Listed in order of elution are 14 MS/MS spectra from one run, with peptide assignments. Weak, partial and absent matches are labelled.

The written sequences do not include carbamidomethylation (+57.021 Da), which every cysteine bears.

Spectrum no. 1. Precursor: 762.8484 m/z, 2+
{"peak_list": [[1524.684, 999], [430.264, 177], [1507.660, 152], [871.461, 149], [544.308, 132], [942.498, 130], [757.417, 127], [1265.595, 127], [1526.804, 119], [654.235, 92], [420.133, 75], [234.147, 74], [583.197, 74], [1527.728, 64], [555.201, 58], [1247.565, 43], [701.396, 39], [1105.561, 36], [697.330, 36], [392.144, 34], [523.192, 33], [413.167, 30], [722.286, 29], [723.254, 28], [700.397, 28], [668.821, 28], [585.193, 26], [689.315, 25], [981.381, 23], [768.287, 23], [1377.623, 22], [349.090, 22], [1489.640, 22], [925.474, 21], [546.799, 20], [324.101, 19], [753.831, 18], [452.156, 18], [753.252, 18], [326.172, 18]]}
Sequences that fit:
- MGACYANGGVNPVSK (secure, 99%)
Protein's organism: Akkermansia muciniphila
Peak assignments: 234.147 y2+, 324.101 internal CY, 392.144 a4+, 420.133 b4+, 430.264 y4+, 452.156 internal GACY, 544.308 y5+, 555.201 a5+, 583.197 b5+, 654.235 b6+, 668.821 y13++, 697.330 y14++, 700.397 y7+, 753.831 p-H2O++, 757.417 y8+, 768.287 b7+, 871.461 y9+, 925.474 y10-NH3+, 942.498 y10+, 981.381 b10+, 1105.561 y11+, 1247.565 y12-H2O+, 1265.595 y12+, 1524.684 p+

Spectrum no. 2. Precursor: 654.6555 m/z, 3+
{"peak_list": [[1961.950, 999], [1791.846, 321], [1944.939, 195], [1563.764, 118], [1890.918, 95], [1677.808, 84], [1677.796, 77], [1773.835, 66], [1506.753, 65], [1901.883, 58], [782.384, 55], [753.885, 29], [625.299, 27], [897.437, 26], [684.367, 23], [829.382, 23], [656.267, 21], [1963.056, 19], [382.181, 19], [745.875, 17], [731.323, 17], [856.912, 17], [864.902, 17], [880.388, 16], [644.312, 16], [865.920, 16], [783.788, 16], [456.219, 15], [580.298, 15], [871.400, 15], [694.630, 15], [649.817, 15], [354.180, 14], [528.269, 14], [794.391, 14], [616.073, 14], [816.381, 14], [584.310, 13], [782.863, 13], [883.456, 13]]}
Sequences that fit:
- AVNNGPNHLHGGIQGFDSK (probable, 90%)
Protein's organism: Akkermansia muciniphila
Peak assignments: 456.219 b5+, 782.384 y15++, 1506.753 y14+, 1563.764 y15+, 1677.808 y16+, 1773.835 y17-H2O+, 1791.846 y17+, 1890.918 y18+, 1961.950 p+

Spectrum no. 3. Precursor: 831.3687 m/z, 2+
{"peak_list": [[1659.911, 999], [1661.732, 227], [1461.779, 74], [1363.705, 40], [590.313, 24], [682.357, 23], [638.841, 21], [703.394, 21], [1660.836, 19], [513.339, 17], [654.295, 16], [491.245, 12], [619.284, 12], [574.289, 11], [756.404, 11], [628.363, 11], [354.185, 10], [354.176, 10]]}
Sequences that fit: unknown

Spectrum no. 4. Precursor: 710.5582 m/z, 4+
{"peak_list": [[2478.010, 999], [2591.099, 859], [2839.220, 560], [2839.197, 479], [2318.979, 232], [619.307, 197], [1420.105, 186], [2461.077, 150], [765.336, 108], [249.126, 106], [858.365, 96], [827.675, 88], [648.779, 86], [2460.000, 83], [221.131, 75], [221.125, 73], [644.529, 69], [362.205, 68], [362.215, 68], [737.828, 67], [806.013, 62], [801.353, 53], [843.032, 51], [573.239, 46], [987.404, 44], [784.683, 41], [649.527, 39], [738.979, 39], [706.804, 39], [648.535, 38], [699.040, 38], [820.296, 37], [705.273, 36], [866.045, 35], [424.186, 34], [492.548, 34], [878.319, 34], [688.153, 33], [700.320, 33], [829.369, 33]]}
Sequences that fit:
- TFICSEKEEDAGPTNHW(+31.99)ADPVEM(+15.99)K (outside chance, 35%)
- none of these (favoured, 65%)
Peak assignments: 221.131 a2+, 249.126 b2+, 362.205 b3+, 619.307 y5+, 765.336 y13++, 858.365 y15++, 987.404 y17++, 1420.105 p++, 2460.000 y21-H2O+, 2478.010 y21+, 2591.099 y22+, 2839.197 p+

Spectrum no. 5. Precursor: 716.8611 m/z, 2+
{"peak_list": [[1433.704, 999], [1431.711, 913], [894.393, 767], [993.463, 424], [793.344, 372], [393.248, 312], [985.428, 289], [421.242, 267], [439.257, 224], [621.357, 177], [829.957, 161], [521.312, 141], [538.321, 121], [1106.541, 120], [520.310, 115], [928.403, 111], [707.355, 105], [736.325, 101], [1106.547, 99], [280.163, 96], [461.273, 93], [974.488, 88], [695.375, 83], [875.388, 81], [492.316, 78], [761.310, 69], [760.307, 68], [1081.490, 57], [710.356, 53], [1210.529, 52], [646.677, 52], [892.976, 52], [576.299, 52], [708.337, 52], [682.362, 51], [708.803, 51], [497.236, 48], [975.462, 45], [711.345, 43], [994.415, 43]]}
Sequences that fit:
- EPVIVTGCDGVGTK with an M+1 precursor (secure, 99%)
Protein's organism: Akkermansia muciniphila
Peak assignments: 421.242 b4-H2O+, 439.257 b4+, 461.273 y5+, 497.236 y10++, 520.310 b5-H2O+, 521.312 b5-H2O+ isotope, 538.321 b5+, 576.299 y6+, 621.357 b6-H2O+, 707.355 p-H2O++, 736.325 y7+, 793.344 y8+, 894.393 y9+, 975.462 y10-H2O+, 993.463 y10+, 1106.547 y11+, 1431.711 p+

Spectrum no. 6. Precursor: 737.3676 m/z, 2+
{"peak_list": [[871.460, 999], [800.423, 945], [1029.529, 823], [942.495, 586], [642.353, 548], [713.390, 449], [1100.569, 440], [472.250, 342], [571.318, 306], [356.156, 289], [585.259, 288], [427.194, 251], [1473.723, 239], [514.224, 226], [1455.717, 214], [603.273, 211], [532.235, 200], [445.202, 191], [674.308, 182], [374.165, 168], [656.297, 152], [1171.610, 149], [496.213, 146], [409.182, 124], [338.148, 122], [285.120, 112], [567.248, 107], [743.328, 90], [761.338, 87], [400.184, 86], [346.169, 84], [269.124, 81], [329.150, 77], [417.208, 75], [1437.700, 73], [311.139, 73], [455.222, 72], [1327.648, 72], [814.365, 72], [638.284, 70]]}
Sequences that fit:
- GASSAASAASAAVDT(-18.01)VR (uncertain, 55%)
- GASSAASAASAAVD(-18.01)TVR (outside chance, 30%)
Protein's organism: Akkermansia muciniphila
Peak assignments, taking the likeliest candidate: 285.120 b4-H2O+, 346.169 a5+, 356.156 b5-H2O+, 374.165 b5+, 417.208 a6+, 427.194 b6-H2O+, 445.202 b6+, 455.222 y4-NH3+, 472.250 y4+, 514.224 b7-H2O+, 532.235 b7+, 571.318 y5+, 585.259 b8-H2O+, 603.273 b8+, 642.353 y6+, 656.297 b9-H2O+, 674.308 b9+, 713.390 y7+, 743.328 b10-H2O+, 761.338 b10+, 800.423 y8+, 814.365 b11-H2O+, 871.460 y9+, 942.495 y10+, 1029.529 y11+, 1100.569 y12+, 1171.610 y13+, 1327.648 y15-H2O+, 1473.723 p+

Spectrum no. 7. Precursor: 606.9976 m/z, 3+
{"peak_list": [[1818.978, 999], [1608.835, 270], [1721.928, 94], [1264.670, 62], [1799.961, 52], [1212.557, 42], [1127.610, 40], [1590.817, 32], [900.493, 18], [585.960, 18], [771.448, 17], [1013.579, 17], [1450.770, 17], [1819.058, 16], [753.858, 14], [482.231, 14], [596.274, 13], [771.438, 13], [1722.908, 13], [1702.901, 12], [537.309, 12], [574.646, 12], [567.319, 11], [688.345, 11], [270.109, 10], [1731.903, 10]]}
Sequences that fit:
- PLGTSVHNIEIRPGSGGK (probable, 90%)
Protein's organism: Akkermansia muciniphila
Peak assignments: 537.309 b6-H2O+, 574.646 y17+++, 771.448 y8+, 900.493 y9+, 1013.579 y10+, 1127.610 y11+, 1264.670 y12+, 1450.770 y14+, 1590.817 y16-H2O+, 1608.835 y16+, 1721.928 y17+, 1818.978 p+

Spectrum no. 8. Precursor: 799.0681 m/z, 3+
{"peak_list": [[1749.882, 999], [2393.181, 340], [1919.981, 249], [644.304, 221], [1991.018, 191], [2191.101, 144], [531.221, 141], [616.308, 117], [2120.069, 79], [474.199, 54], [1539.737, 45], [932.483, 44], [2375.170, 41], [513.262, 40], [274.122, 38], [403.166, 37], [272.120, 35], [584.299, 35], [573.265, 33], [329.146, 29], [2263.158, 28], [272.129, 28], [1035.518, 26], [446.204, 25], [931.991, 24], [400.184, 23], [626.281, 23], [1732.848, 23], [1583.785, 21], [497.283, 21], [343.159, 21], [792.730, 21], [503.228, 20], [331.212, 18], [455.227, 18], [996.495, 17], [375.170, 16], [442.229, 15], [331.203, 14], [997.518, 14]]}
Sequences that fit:
- MAAEAGIPLTISSDAHRPEDVGR with an M+2 precursor (probable, 90%)
Protein's organism: Akkermansia muciniphila
Peak assignments: 274.122 b3+, 329.146 internal AEAG, 331.212 y3+, 343.159 internal AAEA, 375.170 a4+, 403.166 b4+, 446.204 a5+, 474.199 b5+, 503.228 a6+, 531.221 b6+, 616.308 a7+, 644.304 b7+, 792.730 p-NH3+++, 931.991 y17++, 1539.737 y14+, 1732.848 y16-NH3+, 1749.882 y16+, 1919.981 y18+, 1991.018 y19+, 2120.069 y20+, 2191.101 y21+, 2393.181 p+

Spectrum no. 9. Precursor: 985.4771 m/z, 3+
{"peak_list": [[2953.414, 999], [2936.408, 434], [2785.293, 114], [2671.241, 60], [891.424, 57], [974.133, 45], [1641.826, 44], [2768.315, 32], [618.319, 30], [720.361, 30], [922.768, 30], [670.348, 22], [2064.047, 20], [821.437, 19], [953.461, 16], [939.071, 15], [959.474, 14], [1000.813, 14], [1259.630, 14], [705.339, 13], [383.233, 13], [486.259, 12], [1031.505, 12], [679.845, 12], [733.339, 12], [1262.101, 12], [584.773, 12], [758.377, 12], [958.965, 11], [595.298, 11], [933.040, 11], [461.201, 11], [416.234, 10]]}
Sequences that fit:
- VALN(+0.98)GDVTSTAGIGTVTTEQFDASNAQTGK (uncertain, 55%)
- none of these (uncertain, 45%)
Peak assignments: 486.259 y5-H2O+, 618.319 y6+, 670.348 b7+, 705.339 y7+, 758.377 y8-H2O+, 891.424 y9+, 959.474 b10+, 1641.826 b18-H2O+, 2064.047 b21+, 2671.241 y27+

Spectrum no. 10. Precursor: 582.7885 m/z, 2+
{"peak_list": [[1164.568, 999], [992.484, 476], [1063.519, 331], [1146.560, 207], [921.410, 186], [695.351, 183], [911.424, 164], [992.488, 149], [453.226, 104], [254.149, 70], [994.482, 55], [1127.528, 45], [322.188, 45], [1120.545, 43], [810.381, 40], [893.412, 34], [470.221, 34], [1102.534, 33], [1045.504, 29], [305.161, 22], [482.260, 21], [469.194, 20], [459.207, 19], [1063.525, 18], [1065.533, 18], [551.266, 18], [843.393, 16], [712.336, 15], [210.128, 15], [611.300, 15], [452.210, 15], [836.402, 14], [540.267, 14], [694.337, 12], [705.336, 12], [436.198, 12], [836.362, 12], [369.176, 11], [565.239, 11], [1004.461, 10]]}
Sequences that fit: no reliable match

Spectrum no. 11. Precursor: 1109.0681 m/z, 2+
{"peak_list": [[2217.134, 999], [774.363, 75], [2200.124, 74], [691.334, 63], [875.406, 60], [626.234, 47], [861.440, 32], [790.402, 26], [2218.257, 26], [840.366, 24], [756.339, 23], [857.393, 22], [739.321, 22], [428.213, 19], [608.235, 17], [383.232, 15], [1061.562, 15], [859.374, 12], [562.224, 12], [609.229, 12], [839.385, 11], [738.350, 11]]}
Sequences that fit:
- QTDGGTTITPALTVAVSQDVSR (probable, 90%)
Protein's organism: Akkermansia muciniphila
Peak assignments: 691.334 y6+, 774.363 b8+, 790.402 y7+, 857.393 b9-H2O+, 861.440 y8+, 875.406 b9+, 1061.562 y10+, 2217.134 p+

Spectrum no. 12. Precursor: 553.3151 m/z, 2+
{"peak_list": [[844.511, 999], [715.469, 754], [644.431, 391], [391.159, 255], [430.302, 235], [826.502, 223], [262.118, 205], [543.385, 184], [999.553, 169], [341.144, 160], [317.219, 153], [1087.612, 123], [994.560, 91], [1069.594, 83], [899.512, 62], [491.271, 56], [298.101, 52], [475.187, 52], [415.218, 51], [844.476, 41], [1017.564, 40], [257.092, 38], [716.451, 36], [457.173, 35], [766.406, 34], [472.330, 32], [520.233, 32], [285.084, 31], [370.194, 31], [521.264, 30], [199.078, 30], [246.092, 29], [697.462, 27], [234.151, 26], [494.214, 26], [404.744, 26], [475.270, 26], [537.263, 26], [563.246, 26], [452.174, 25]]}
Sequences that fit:
- AW(+3.99)EATLLGLK (probable, 90%)
Peak assignments: 262.118 b2+, 317.219 y3+, 391.159 b3+, 415.218 internal EATL, 430.302 y4+, 543.385 y5+, 563.246 b5+, 644.431 y6+, 697.462 y7-H2O+, 715.469 y7+, 826.502 y8-H2O+, 844.511 y8+, 1017.564 y9-NH3+

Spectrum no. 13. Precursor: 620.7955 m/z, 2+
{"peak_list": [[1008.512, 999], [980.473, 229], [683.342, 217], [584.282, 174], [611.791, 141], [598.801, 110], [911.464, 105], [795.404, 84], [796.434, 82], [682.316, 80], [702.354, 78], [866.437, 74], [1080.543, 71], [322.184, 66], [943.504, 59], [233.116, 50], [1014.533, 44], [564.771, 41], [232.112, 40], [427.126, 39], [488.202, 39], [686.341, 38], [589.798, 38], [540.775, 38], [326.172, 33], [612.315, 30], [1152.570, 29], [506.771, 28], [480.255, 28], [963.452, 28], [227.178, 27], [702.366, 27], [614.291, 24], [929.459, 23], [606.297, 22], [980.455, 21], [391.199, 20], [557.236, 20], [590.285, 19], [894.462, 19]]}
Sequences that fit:
- CVNALSDWFK with an M+1 precursor (secure, 99%)
Protein's organism: Akkermansia muciniphila
Peak assignments: 232.112 a2+, 480.255 y3+, 611.791 p-NH3++, 682.316 y5+, 795.404 y6+, 866.437 y7+, 963.452 y8-NH3+, 980.473 y8+

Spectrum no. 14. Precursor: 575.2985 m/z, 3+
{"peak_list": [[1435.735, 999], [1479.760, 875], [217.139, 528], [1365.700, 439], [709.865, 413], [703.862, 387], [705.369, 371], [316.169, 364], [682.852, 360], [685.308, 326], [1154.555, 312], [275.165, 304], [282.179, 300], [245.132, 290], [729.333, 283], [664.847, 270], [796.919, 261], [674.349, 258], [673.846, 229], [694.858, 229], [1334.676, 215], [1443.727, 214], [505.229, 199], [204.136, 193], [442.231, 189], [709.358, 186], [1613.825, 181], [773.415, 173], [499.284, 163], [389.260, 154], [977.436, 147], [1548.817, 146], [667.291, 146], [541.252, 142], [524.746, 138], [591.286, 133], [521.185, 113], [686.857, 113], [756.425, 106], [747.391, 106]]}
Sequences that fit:
- MIAPIIDQLSTELAGK with an aluminium ion in place of three protons (+23.958 Da) (unlocalised) (uncertain, 40%)
- none of these (uncertain, 60%)
Peak assignments: 204.136 y2+, 217.139 a2+, 245.132 b2+, 282.179 internal IAP, 316.169 b3+, 541.252 y5+, 591.286 y11-NH3++, 729.333 y7+, 796.919 y15++, 1479.760 y14+

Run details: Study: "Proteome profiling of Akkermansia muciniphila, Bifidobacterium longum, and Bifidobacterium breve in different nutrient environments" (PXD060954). Biological source: Akkermansia muciniphila ATCC BAA-835. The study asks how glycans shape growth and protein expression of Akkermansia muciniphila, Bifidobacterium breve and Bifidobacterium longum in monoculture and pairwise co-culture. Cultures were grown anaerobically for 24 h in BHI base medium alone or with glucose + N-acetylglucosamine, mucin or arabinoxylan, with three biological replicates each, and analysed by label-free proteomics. Conditions of this sample: strain: ATCC BAA-835; treatment: monoculture; medium: BHI base medium; material: cell pellet; time: 24 h. The proteins were cleaved with trypsin. Instrument = timsTOF Pro.